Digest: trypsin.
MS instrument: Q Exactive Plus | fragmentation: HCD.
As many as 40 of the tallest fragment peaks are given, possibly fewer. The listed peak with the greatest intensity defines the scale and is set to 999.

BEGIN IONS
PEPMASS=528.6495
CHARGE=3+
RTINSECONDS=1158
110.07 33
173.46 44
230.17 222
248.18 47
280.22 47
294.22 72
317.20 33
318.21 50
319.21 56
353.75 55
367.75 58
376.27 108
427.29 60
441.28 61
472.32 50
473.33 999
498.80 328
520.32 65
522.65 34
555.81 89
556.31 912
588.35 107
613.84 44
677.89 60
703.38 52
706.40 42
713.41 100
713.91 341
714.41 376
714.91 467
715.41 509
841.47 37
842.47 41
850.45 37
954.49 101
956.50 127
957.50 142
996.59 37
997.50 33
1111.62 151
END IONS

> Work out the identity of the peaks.
y1 +K(tmt): 376.27
y2 +P: 473.33
y3 +D: 588.35
y4 +D: 703.38
y5 +F: 850.45
b1 2+ +(tmt)-K(tmt): 294.22
b2 2+ +F: 367.75
b3 2+ +F: 441.28
b4 +D: 996.59
b4 2+: 498.80
b5 +D: 1111.62
b5 2+: 556.31
parent-H2O 3+: 522.65
cleaved tag: 230.17

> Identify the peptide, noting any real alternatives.
(tmt)-K(tmt)FFDDPK(tmt) [0.99]

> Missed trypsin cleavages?
1, C-terminal to K1.

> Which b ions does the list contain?
b1, b2, b3, b4 and b5.

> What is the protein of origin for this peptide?
Uncharacterized protein (CTHT_0048350, G0SAZ6, Chaetomium thermophilum), residues 51 to 57.